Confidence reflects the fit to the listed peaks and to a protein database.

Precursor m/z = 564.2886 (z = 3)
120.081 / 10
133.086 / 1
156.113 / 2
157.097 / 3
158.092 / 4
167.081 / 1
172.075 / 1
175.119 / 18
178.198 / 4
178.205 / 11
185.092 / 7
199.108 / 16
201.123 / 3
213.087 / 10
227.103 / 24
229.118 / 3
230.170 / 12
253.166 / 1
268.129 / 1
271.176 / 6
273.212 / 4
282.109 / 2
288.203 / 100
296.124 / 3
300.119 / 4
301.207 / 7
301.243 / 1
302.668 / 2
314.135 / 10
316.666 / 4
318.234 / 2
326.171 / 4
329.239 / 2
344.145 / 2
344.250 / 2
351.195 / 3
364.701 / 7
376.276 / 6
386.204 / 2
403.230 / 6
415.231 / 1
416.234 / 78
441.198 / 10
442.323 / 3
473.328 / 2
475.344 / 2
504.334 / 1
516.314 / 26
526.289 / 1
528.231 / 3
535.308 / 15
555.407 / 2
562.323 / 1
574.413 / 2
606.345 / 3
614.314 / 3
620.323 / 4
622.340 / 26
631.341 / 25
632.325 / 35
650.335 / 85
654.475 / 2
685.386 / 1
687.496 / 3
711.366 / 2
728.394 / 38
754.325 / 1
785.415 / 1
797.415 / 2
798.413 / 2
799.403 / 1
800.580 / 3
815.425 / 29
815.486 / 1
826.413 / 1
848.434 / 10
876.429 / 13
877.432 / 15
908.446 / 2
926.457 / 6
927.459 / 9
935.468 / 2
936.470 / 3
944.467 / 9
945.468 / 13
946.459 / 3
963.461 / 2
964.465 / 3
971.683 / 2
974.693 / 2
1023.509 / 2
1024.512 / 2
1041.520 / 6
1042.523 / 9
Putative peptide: [TMT6plex]-ADFSPESPDLDLR
Estimated probability: 99%
Modifications: a TMT 6/10/11-plex tag on the N-terminus; Calculated monoisotopic mass: 1689.8413 Da; Precursor mass error: +1.6 ppm; Cleavages seen: 11 of 12; Protein: Protein-glucosylgalactosylhydroxylysine glucosidase (Pgghg, Q8BP56); Residues: 135-147; Organism: Mus musculus; Precursor neutral mass: 1689.844 Da; Order taken from the database: F3-S4
Matched peaks: 120.081 imm. F, 157.097 int SP-CO, 158.092 y1-NH3, 167.081 int SP-H2O, 175.119 y1, 185.092 int SP, 199.108 int PE-CO, 201.123 int DL-CO, 213.087 int PD, 227.103 int PE, 229.118 int DL, 230.170 whole tag, 271.176 y2-NH3, 273.212 a1, 282.109 int SPD-H2O, 288.203 y2, 296.124 int SPE-H2O, 300.119 int SPD, 301.207 b1, 314.135 int SPE, 326.171 int PDL, 344.145 int DLD, 364.701 y6++, 386.204 y3-NH3, 403.230 y3, 416.234 b2, 441.198 int PDLD, 516.314 y4, 535.308 a3, 614.314 y5-NH3, 622.340 a4, 631.341 y5, 632.325 b4-H2O, 650.335 b4, 711.366 y6-NH3, 728.394 y6, 797.415 y7-H2O, 815.425 y7, 848.434 a6, 876.429 b6, 926.457 y8-H2O, 935.468 a7, 944.467 y8, 963.461 b7, 1023.509 y9-H2O, 1041.520 y9

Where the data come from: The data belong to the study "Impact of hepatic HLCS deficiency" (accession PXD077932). Taxonomy: Mus musculus. Recorded for this sample: run type: fraction series; material: liver; genotype: Hlcs floxed; time: 24 h fasted; tmt mix: eGFP-injected control and iCre-injected Hlcs liver knockout; fraction: 22. The sample was digested using trypsin. Fragmentation: HCD; instrument: Orbitrap Fusion Lumos.